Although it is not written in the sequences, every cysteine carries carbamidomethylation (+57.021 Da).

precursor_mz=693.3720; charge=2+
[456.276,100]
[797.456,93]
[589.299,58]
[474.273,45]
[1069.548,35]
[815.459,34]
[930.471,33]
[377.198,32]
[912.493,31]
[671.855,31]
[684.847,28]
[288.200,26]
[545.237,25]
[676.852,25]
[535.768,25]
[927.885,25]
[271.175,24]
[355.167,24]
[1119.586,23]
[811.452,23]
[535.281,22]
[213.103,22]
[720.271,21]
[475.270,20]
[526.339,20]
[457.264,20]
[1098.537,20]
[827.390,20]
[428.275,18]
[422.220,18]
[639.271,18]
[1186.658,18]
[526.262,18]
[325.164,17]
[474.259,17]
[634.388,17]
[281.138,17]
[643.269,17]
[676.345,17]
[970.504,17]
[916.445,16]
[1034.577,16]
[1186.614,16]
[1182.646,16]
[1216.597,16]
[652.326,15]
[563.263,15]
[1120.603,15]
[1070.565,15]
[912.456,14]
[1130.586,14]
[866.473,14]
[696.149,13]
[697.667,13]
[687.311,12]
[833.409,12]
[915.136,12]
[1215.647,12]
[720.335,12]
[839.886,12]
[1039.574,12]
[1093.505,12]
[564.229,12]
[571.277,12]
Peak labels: {"288.20": "y2 +IR", "474.27": "y4 +GE", "589.30": "y5 +N[Deamidated]", "720.34": "y6 +M", "833.41": "y7 +L", "930.47": "y8 +P", "456.28": "b3 +WLR", "797.46": "b6 +PLM", "912.49": "b7 +N[Deamidated]", "1098.54": "b9 +GE", "271.18": "y2-17", "571.28": "y5-18", "912.46": "y8-18", "1069.55": "y9-17", "535.28": "y9-17^2", "1182.65": "y10-17", "428.28": "a3", "684.85": "prec-17^2"}
What it could be:
1) WLRPLMN[Deamidated]GEIR (confidence 99%)
Molecular formula: C62H100N18O16S | Calculated monoisotopic mass: 1384.7285 Da | Precursor mass error: +0.7 ppm | Backbone bonds with an ion: 6 of 10 | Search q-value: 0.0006 | Protein: Acyl-CoA dehydrogenase (CCNA_00726, A0A0H3C5E8) | Position in protein: 133-143 | Precursor neutral mass: 1384.729 Da

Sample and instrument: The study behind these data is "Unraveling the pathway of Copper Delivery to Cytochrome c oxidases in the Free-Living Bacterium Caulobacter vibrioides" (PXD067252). Origin (species): Caulobacter vibrioides NA1000. Sample conditions: strain: NA1000; material: whole cells. Protease: trypsin. What were the spectra measured on? timsTOF Pro.